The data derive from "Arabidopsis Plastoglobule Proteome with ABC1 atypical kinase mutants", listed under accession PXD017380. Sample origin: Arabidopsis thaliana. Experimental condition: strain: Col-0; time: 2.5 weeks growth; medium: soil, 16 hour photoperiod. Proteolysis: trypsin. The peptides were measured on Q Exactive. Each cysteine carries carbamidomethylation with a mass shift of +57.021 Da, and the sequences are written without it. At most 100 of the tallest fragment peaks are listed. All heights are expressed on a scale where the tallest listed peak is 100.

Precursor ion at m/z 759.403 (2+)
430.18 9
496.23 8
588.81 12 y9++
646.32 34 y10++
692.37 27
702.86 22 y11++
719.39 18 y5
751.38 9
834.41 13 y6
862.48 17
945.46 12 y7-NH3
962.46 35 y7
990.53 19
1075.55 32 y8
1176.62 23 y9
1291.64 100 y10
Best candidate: LIDTLQDWKTER
Confidence: 0.99
Elemental formula: C67H108N18O22; Backbone bonds with an ion: 7 of 11; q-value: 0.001; Neutral mass: 1516.791 Da; Order not fixed by the main ion series: W8-R12